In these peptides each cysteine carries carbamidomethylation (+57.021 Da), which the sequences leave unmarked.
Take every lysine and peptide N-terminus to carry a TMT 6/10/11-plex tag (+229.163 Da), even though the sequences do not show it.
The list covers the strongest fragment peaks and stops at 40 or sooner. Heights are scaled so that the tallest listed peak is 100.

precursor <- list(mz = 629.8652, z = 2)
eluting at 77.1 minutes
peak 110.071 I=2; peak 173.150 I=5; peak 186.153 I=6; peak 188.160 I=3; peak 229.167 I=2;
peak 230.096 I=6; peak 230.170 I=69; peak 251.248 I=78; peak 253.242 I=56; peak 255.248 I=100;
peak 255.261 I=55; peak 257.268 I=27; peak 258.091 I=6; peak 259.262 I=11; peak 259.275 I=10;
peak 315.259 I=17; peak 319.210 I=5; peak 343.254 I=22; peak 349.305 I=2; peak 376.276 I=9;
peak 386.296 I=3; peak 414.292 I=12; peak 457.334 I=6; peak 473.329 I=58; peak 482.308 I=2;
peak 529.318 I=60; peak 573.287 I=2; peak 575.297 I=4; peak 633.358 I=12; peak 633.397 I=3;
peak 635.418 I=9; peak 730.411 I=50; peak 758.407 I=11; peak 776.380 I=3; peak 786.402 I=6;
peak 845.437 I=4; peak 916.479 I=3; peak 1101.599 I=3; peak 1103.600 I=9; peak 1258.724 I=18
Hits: {"LADPCPK": "99%"}
Molecular formula: C50[13C]8H97N11[15N]2O15S; Mass error: +0.1 ppm; Explained intensity: 46%; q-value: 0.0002; Neutral mass: 1257.716 Da; Order not shown by the fragments: none
Fragment assignments: 230.170 is cleaved tag; 315.259 is a(1); 343.254 is b(1); 376.276 is y(1); 386.296 is a(2); 414.292 is b(2); 473.329 is y(2); 529.318 is b(3); 633.358 is y(3); 730.411 is y(4); 758.407 is a(5); 786.402 is b(5); 845.437 is y(5); 916.479 is y(6); 1258.724 is p

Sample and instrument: The origin of the sample is Cyprinodon variegatus. Sample conditions: run type: fraction series; material: liver; sex: male; TMT mix: 5 ethinyl estradiol 100 ng/L pools and 5 solvent control (DMSO) pools; time: 7 days exposure. Proteolysis was carried out with trypsin. The peptides were measured on LTQ Orbitrap Elite.